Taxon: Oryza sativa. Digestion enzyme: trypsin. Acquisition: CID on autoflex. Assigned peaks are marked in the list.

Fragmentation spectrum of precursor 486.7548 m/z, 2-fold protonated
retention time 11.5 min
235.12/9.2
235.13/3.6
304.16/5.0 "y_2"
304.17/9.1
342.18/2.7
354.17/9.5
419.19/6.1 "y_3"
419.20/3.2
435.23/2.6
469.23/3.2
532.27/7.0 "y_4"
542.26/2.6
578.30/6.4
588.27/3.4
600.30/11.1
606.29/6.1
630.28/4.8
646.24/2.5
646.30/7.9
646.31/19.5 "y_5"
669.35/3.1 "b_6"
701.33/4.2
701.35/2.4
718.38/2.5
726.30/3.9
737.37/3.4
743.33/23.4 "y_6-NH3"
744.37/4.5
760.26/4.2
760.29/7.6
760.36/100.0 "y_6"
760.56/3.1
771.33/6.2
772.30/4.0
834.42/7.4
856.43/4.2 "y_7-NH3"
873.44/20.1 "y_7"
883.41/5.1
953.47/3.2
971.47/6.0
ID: VINNLDER (confident, 99%)
Theoretical neutral mass: 971.5036 Da
Precursor mass error: -8.8 ppm
Intensity explained: 55%
Bonds covered: 6 of 7
Residues the ladder does not order: E7-R8